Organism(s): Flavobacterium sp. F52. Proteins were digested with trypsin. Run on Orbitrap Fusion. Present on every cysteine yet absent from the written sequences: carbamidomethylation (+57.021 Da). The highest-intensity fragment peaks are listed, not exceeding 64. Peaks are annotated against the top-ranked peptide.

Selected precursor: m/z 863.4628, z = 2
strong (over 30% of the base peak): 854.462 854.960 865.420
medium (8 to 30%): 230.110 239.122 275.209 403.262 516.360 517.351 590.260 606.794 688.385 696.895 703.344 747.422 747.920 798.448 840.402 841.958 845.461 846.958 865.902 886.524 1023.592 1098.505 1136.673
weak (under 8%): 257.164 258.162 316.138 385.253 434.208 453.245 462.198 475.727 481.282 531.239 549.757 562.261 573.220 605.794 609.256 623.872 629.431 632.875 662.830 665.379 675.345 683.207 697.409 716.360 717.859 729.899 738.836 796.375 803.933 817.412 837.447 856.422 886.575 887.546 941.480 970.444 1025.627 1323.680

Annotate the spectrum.
275.21 y2 | 316.14 b3-H2O | 385.25 y3-H2O | 403.26 y3 | 434.21 a4 | 462.20 b4 | 516.36 y4 | 562.26 a5 | 590.26 b5 | 605.79 b10++ | 623.87 y10-H2O++ | 629.43 y5 | 632.88 y10++ | 675.35 a6 | 688.39 y11-NH3++ | 696.90 y11++ | 703.34 b6 | 717.86 b12-NH3++ | 747.42 y12++ | 747.92 y12++ isotope | 840.40 b7 | 854.46 parent-H2O++ | 854.96 parent-NH3++ | 886.52 y7 | 1023.59 y8 | 1136.67 y9 | 1323.68 b11

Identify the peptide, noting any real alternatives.
  MTTQQLHEQILQKK, probability 99%

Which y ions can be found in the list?
y2, y3, y4, y5, y7, y8, y9, y10, y11 and y12.